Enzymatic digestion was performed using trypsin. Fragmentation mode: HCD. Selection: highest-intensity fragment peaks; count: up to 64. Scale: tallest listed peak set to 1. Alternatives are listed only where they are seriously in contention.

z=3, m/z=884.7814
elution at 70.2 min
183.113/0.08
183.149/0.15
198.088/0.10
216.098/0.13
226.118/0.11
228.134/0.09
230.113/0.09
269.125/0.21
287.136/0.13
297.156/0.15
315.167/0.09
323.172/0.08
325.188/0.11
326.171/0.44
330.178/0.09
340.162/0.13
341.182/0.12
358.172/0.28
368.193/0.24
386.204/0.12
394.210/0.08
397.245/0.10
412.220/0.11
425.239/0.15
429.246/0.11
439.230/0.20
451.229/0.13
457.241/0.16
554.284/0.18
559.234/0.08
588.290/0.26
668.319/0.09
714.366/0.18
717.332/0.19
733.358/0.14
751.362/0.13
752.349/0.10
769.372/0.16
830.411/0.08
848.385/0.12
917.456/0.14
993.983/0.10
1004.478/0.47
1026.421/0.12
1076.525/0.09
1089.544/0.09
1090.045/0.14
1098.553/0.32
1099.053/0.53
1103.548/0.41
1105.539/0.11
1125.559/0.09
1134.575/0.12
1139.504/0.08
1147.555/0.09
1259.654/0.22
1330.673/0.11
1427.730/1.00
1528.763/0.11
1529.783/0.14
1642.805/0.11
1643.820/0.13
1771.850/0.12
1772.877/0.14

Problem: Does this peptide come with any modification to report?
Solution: No, nothing to report.

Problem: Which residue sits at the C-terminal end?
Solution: Arginine [R].

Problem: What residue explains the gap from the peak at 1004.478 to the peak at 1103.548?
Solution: A difference of 99.070 is observed; it matches valine (V), residue mass 99.068.

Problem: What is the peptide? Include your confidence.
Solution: VGASAAPIDVENTPAGVVSSLEHFER
Conf.: very strong

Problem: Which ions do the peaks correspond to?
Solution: {"y13": 1427.730, "y20(2+)+i": 1099.053, "y8": 1004.478, "PID internal": 326.171, "y9": 1103.548, "y20(2+)": 1098.553, "y4": 588.290, "b5-H2O": 368.193, "y11": 1259.654, "b6-H2O": 439.230, "y5": 717.332, "y13(2+)": 714.366, "b7": 554.284, "b6": 457.241, "PIDV internal": 425.239, "b4-H2O": 297.156, "y20-NH3(2+)": 1090.045, "y7": 917.456, "y15+i": 1643.820, "NT internal": 216.098, "y3": 451.229, "y2-NH3": 287.136, "y16": 1771.850, "b5": 386.204, "y14": 1528.763, "y15": 1642.805, "y12": 1330.673, "y3(2+)": 226.118, "PAGV internal": 325.188, "a6": 429.246, "NT-H2O internal": 198.088, "y20-H2O(2+)": 1089.544, "ASA internal": 230.113, "b4": 315.167, "y21-NH3(2+)": 1125.559, "b3": 228.134, "y6": 830.411}

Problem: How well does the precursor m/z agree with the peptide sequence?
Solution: The computed m/z is 884.7803; the error is therefore +1.2 ppm.

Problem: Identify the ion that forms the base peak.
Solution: The signal at m/z 1427.730 corresponds to y13, namely the last 13 residues (PAGVVSSLEHFER), charge 1+.

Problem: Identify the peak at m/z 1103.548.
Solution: The m/z 1103.548 peak is y9, meaning the last 9 residues (VSSLEHFER), charge 1+.

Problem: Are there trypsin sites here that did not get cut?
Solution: Zero.